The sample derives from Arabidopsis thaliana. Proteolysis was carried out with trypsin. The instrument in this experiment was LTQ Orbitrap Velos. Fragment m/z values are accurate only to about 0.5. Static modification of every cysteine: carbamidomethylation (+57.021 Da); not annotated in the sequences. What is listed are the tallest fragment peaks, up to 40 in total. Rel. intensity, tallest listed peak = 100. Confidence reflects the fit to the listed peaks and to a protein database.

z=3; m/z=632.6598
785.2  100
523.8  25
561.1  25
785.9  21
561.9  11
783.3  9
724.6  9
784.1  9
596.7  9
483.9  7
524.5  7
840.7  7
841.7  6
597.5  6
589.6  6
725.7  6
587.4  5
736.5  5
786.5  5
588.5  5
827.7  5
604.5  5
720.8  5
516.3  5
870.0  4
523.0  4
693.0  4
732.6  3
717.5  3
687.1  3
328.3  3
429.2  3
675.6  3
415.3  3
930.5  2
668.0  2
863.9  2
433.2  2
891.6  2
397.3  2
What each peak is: y13++ 785.2, y13+++ 523.8, b13++ 783.3, y8++ 483.9, b5 524.5, y12++ 736.5, y11++ 687.1, b3 328.3, b8 930.5
Sequences that fit:
#1 VDIPVDKYPNYNFVGR - 90%
Monoisotopic mass: 1894.9577 Da | Precursor error: -0.1 ppm | Intensity explained: 47% | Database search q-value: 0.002